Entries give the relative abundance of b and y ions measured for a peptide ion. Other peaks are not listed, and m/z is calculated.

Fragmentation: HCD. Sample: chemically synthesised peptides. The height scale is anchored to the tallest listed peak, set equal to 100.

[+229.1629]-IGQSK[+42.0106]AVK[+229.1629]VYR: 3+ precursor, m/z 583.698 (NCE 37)
175.119 : 75% [y1]
338.182 : 14% [y2]
343.254 : 33% [b1]
393.240 : 4% [b5²⁺]
397.758 : 5% [y4²⁺]
400.276 : 13% [b2]
437.251 : 12% [y3]
447.292 : 6% [y5²⁺]
482.811 : 8% [y6²⁺]
528.334 : 24% [b3]
567.863 : 8% [y7²⁺]
611.379 : 15% [y8²⁺]
615.366 : 15% [b4]
656.921 : 60% [b8²⁺]
675.409 : 12% [y9²⁺]
703.919 : 100% [y10²⁺]
706.456 : 34% [b9²⁺]
785.472 : 15% [b5]
787.987 : 45% [b10²⁺]
794.509 : 11% [y4]
856.509 : 19% [b6]
893.577 : 7% [y5]
955.577 : 9% [b7]
964.614 : 11% [y6]
1221.752 : 5% [y8]

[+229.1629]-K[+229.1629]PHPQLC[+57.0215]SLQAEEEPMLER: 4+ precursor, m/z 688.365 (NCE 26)
175.119 : 6% [y1]
304.162 : 6% [y2]
323.173 : 30% [y5²⁺]
349.555 : 4% [b5³⁺]
387.250 : 4% [b6³⁺]
411.274 : 11% [b3²⁺]
417.246 : 7% [y3]
440.593 : 9% [b7³⁺]
469.604 : 12% [b8³⁺]
507.299 : 14% [b9³⁺]
523.829 : 3% [b5²⁺]
548.286 : 6% [y4]
549.985 : 82% [b10³⁺]
573.664 : 32% [b11³⁺]
580.371 : 6% [b6²⁺]
616.678 : 32% [b12³⁺]
645.339 : 100% [y5]
659.692 : 18% [b13³⁺]
660.387 : 18% [b7²⁺]
702.707 : 17% [b14³⁺]
703.903 : 22% [b8²⁺]
760.445 : 50% [b9²⁺]
774.381 : 22% [y6]
824.474 : 52% [b10²⁺]
859.992 : 26% [b11²⁺]
903.424 : 28% [y7]
924.514 : 21% [b12²⁺]
989.035 : 5% [b13²⁺]
1032.467 : 17% [y8]
1053.556 : 7% [b14²⁺]
1103.504 : 19% [y9]
1231.562 : 4% [y10]

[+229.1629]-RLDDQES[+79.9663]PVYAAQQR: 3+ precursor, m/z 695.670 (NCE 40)
175.119 : 49% [y1]
193.639 : 6% [b1²⁺]
303.178 : 4% [y2]
307.695 : 74% [b3²⁺]
365.208 : 100% [b4²⁺]
386.271 : 5% [b1]
429.238 : 14% [b5²⁺]
431.236 : 7% [y3]
493.759 : 19% [b6²⁺]
499.355 : 2% [b2]
502.273 : 18% [y4]
573.310 : 33% [y5]
614.382 : 9% [b3]
729.409 : 18% [b4]
736.374 : 52% [y6]
835.442 : 15% [y7]
857.468 : 6% [b5]
932.495 : 32% [y8]

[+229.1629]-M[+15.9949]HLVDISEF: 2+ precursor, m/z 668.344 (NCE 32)
166.086 : 13% [y1]
295.129 : 2% [y2]
363.712 : 11% [b4²⁺]
377.206 : 3% [b1]
382.161 : 3% [y3]
421.226 : 100% [b5²⁺]
477.768 : 9% [b6²⁺]
514.265 : 32% [b2]
521.284 : 9% [b7²⁺]
627.349 : 19% [b3]
726.417 : 13% [b4]
841.444 : 36% [b5]
954.528 : 7% [b6]
1041.560 : 4% [b7]

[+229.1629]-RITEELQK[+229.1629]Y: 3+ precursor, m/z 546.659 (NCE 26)
182.081 : 12% [y1]
365.226 : 24% [b4²⁺]
429.748 : 60% [b5²⁺]
486.290 : 100% [b6²⁺]
539.339 : 64% [y2]
550.319 : 56% [b7²⁺]
667.398 : 51% [y3]
729.446 : 14% [b4]
780.482 : 27% [y4]
858.488 : 13% [b5]
909.524 : 16% [y5]
971.572 : 8% [b6]

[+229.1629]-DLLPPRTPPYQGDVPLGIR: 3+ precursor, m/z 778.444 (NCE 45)
175.119 : 79% [y1]
288.203 : 4% [y2]
345.197 : 97% [b1]
458.281 : 86% [b2]
461.290 : 10% [b6²⁺]
511.813 : 4% [b7²⁺]
555.361 : 31% [y5]
571.365 : 100% [b3]
654.430 : 87% [y6]
656.356 : 9% [y12²⁺]
668.418 : 3% [b4]
690.398 : 9% [b10²⁺]
826.478 : 10% [y8]
840.451 : 42% [b13²⁺]
881.984 : 4% [y16²⁺]
889.986 : 3% [b14²⁺]
938.512 : 4% [b15²⁺]
954.537 : 10% [y9]
995.054 : 5% [b16²⁺]
1117.600 : 13% [y10]
1214.653 : 23% [y11]
1311.706 : 23% [y12]

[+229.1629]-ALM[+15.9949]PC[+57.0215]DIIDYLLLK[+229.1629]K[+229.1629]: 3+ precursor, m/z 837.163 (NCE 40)
301.207 : 87% [b1]
367.270 : 8% [y2²⁺]
376.276 : 62% [y1]
414.291 : 100% [b2]
423.812 : 15% [y3²⁺]
480.355 : 22% [y4²⁺]
536.897 : 15% [y5²⁺]
561.327 : 64% [b3]
618.428 : 63% [y6²⁺]
675.942 : 15% [y7²⁺]
732.484 : 10% [y8²⁺]
733.534 : 62% [y2]
789.026 : 12% [y9²⁺]
818.410 : 4% [b5]
846.618 : 54% [y3]
926.555 : 5% [y11²⁺]
933.437 : 36% [b6]
959.702 : 60% [y4]
975.081 : 23% [y12²⁺]
1046.521 : 13% [b7]
1072.786 : 28% [y5]
1235.849 : 24% [y6]
1274.632 : 11% [b9]
1350.876 : 33% [y7]
1437.696 : 3% [b10]
1463.960 : 13% [y8]
1577.044 : 3% [y9]

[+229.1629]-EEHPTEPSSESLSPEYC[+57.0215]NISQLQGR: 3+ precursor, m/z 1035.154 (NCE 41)
175.119 : 9% [y1]
232.140 : 10% [y2]
313.161 : 10% [b3²⁺]
359.213 : 17% [b1]
360.199 : 11% [y3]
361.687 : 3% [b4²⁺]
412.211 : 9% [b5²⁺]
473.283 : 11% [y4]
476.732 : 24% [b6²⁺]
488.255 : 63% [b2]
525.259 : 8% [b7²⁺]
568.775 : 4% [b8²⁺]
601.342 : 5% [y5]
612.291 : 3% [b9²⁺]
625.314 : 100% [b3]
676.812 : 6% [b10²⁺]
688.374 : 23% [y6]
720.328 : 6% [b11²⁺]
722.367 : 5% [b4]
801.458 : 8% [y7]
823.415 : 7% [b5]
915.501 : 10% [y8]
952.457 : 30% [b6]
1075.531 : 12% [y9]
1238.595 : 10% [y10]
1367.637 : 3% [y11]
1464.690 : 13% [y12]
1551.722 : 5% [y13]
1552.733 : 3% [b12]

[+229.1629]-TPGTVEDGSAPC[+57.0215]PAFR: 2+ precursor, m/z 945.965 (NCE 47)
175.119 : 92% [y1]
322.187 : 16% [y2]
331.218 : 100% [b1]
393.224 : 3% [y3]
485.292 : 11% [b3]
490.277 : 41% [y4]
586.340 : 33% [b4]
650.308 : 5% [y5]
685.408 : 11% [b5]
747.361 : 27% [y6]
814.451 : 4% [b6]
818.398 : 8% [y7]
905.430 : 3% [y8]
929.478 : 6% [b7]
962.451 : 54% [y9]
1073.531 : 4% [b9]
1077.478 : 8% [y10]
1206.521 : 4% [y11]